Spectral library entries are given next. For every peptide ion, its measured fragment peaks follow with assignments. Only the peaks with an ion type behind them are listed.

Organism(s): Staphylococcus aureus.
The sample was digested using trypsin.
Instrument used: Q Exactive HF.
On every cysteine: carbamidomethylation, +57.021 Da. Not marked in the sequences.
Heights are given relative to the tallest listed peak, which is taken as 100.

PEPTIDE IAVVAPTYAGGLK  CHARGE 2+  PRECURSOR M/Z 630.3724
129.102  6.49 (y1-H2O)
130.086  5.21 (y1-NH3)
136.076  4.10 (immonium Y)
143.118  8.04 (int(AV-CO))
147.113  10.22 (y1)
157.134  32.32 (a2)
171.113  18.53 (int(AV))
171.149  20.69 (int(VV-CO))
181.097  4.60 (int(PT-H2O))
185.129  100.00 (b2)
199.108  6.31 (int(PT))
199.144  17.27 (int(VV))
260.197  4.43 (y2)
270.181  17.35 (int(AVV))
284.197  46.09 (b3)
317.218  6.47 (y3)
341.218  8.25 (int(AVVA))
344.161  5.73 (int(PTY-H2O))
362.171  6.05 (int(PTY))
374.240  23.91 (y4)
403.724  9.74 (y8++)
433.208  6.41 (int(APTY))
445.277  19.46 (y5)
608.340  16.54 (y6)
709.388  10.43 (y7)
806.440  61.04 (y8)
877.477  36.28 (y9)
976.546  14.29 (y10)
Confidence in the match: 0.99

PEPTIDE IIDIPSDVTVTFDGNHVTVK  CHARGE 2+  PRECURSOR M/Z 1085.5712
199.181  35.84 (a2)
201.124  13.38 (int(VT))
227.176  28.10 (b2)
229.118  6.31 (int(ID))
282.108  5.31 (int(PSD-H2O))
300.119  28.86 (int(PSD))
342.203  100.00 (b3)
347.229  6.04 (y3)
399.188  14.03 (int(PSDV))
500.235  5.78 (int(PSDVT))
583.356  10.74 (y5)
754.420  17.47 (y7)
869.447  7.19 (y8)
1016.515  7.97 (y9)
1117.565  17.63 (y10)
1216.634  6.29 (y11)
1217.631  6.74 (y11 13C)
1317.679  11.85 (y12)
1698.844  7.65 (y16-NH3)
1715.862  18.98 (y16)
1716.859  25.05 (y16 13C)
Confidence in the match: 0.99

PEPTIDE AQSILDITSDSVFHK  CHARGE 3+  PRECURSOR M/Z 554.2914
120.081  100.00 (immonium F)
129.102  31.03 (y1-H2O)
147.113  22.42 (y1)
183.077  46.46 (b2-NH3)
200.103  40.47 (b2)
266.162  25.15 (y2-H2O)
284.172  39.40 (y2)
431.240  33.46 (y3)
617.340  32.70 (y5)
819.399  38.37 (y7)
920.447  49.37 (y8)
Confidence in the match: 0.99

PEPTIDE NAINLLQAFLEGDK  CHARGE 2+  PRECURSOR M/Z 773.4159
120.081  100.00 (immonium F)
129.103  58.27 (y1-H2O)
147.113  34.07 (y1)
158.092  58.48 (a2)
186.088  70.20 (b2)
299.172  49.15 (b3)
319.162  18.08 (y3)
341.219  20.14 (int(INL))
561.290  32.24 (y5)
708.355  33.01 (y6)
779.389  31.02 (y7)
890.429  19.42 (y8-NH3)
907.449  17.05 (y8)
1020.536  34.23 (y9)
Confidence in the match: 0.99

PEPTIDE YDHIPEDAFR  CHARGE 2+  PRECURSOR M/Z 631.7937
110.072  59.57 (immonium H)
112.087  3.82 (immonium R-NH3)
120.081  6.27 (immonium F)
136.076  7.42 (immonium Y)
158.093  4.06 (y1-NH3)
175.119  19.95 (y1)
223.155  26.54 (int(HI-CO))
225.098  2.70 (int(DH-CO))
227.103  2.91 (int(PE))
251.150  10.86 (int(HI))
253.093  17.02 (int(DH))
305.161  4.23 (y2-NH3)
342.130  10.80 (int(PED))
366.177  3.96 (int(DHI))
388.161  4.27 (a3)
393.224  34.72 (y3)
398.146  32.23 (b3-H2O)
413.167  8.36 (int(PEDA))
416.157  74.80 (b3)
491.225  2.17 (y4-NH3)
501.245  4.83 (a4)
508.252  12.27 (y4)
529.240  2.31 (b4)
560.236  2.48 (int(PEDAF))
637.294  2.58 (y5)
716.336  2.47 (y6-H2O)
717.321  6.08 (y6-NH3)
734.347  100.00 (y6)
847.431  12.96 (y7)
Confidence in the match: 0.99